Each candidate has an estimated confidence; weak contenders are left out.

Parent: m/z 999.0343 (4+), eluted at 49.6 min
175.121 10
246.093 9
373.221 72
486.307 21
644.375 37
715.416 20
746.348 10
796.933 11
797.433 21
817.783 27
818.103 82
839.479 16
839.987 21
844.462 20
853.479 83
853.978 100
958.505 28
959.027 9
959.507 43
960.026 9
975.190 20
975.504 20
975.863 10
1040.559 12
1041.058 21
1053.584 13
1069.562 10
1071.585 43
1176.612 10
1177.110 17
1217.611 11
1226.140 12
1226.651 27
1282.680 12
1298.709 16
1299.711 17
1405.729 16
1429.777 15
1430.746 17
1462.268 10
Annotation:
175.121 → y1
373.221 → y3
486.307 → y4
644.375 → y6
715.416 → y7
844.462 → y8
958.505 → y9
1071.585 → y10
1053.584 → y10-18
Candidate: KFADILKNHPVTGQGLPNYGTNVLMNVINEAGTLPTR, toss-up, 60%
Measured neutral mass: 3992.108 Da

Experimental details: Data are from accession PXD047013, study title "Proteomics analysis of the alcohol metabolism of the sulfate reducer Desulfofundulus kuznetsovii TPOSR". Species sampled: Desulfofundulus sp. TPOSR. Conditions of this sample: strain: TPOSR (DSM 110707); genome: GCF_011393055.1; material: cells; treatment: lactate (20 mM) as electron donor; time: mid-exponential phase. Enzyme: trypsin. Instrument used: Orbitrap Exploris 480. Fragmentation used: HCD.